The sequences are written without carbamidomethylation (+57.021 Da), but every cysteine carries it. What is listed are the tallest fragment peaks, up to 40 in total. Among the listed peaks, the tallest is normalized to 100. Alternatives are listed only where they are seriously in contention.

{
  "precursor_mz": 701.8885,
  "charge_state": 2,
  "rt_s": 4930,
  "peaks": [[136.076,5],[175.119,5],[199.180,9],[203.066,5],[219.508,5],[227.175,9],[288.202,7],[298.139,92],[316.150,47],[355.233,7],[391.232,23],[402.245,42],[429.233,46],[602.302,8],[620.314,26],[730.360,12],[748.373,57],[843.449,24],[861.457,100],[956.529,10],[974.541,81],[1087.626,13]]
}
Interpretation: DSLLIIQW(+31.99)NIR (probable, 90%)
PTMs: dioxidation on W8
Formula: C63H103N17O19
Theoretical neutral mass: 1401.7616 Da
Share of listed intensity explained: 88%
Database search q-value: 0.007
Protein match: Myosin-7 (Myh7, Q91Z83)
Location: 809-819
Measured neutral mass: 1401.762 Da
Stretches of unproven order: D1-S2
Fragment assignments: {"175.119": "y1+", "199.180": "internal LL-CO", "203.066": "b2+", "227.175": "internal LL", "288.202": "y2+", "298.139": "b3-H2O+", "316.150": "b3+", "355.233": "internal IIQ", "402.245": "y3+", "429.233": "b4+", "602.302": "y4-H2O+", "620.314": "y4+", "748.373": "y5+", "861.457": "y6+", "974.541": "y7+", "1087.626": "y8+"}

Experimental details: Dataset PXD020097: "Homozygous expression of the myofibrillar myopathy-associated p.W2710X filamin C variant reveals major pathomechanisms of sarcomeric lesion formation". Sample: Mus musculus. Conditions of this sample: material: soleus muscle fiber sarcoplasm, laser-microdissected; extract: tryptic digest. The digesting enzyme was trypsin. Instrument for these spectra: Q Exactive.